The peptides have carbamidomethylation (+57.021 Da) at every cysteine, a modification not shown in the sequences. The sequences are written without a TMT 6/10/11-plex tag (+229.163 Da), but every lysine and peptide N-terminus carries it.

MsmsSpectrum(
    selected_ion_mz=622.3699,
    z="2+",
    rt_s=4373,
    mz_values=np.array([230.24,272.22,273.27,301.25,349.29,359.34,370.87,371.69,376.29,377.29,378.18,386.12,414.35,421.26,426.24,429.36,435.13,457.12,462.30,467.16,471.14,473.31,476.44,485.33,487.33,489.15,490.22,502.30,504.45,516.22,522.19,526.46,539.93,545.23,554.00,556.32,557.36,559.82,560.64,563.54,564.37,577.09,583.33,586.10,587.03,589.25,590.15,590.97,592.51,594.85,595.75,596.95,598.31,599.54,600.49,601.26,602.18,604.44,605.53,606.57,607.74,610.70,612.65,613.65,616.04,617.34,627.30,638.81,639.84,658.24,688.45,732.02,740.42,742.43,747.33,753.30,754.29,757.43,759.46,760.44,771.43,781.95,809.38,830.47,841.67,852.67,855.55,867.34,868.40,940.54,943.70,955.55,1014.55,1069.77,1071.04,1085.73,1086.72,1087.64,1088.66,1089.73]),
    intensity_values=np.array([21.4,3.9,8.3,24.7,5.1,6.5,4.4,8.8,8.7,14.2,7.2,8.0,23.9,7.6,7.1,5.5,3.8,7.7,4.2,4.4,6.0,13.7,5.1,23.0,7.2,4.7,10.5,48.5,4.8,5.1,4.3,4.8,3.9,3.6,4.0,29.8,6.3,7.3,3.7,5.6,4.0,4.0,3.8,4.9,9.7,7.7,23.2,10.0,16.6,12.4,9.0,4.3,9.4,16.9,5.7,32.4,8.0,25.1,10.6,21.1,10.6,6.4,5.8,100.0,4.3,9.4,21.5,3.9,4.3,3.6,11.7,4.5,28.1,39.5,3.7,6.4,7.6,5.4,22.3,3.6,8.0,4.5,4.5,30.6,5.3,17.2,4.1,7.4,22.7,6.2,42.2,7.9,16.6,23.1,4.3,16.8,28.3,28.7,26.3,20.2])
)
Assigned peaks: 272.22 -> y2-NH3; 273.27 -> a1; 301.25 -> b1; 376.29 -> y3; 414.35 -> b2; 485.33 -> b3; 487.33 -> y4-NH3; 504.45 -> y4; 556.32 -> b4; 557.36 -> b4 13C; 613.65 -> p-H2O^2; 617.34 -> y5; 627.30 -> b5; 688.45 -> y6; 740.42 -> b6; 742.43 -> y7-NH3; 759.46 -> y7; 760.44 -> y7 13C; 830.47 -> y8; 868.40 -> b7; 943.70 -> y9; 955.55 -> b8; 1069.77 -> b9
Peptide call: ALAAALQSNR
Estimated confidence: confident
Modified residues: only the fixed ones
Elemental formula: C50[13C]4H95N16[15N]O16
Theoretical neutral mass: 1242.7247 Da
Error: +0.4 ppm
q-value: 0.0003
Source protein: Uncharacterized protein (PAPYR_12848, A0ABQ8U181)
Location: 76-85
Order taken from the database: none

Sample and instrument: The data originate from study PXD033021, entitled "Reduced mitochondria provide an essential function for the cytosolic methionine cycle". Derived from Paratrimastix pyriformis. Experimental condition: material: cells; tmt channels: differential centrifugation subcellular fractions (LOPIT). Cleavage enzyme: trypsin. For these measurements the instrument was Orbitrap Fusion and fragmentation was done by CID. Expect fragment mass errors of up to 0.5 m/z.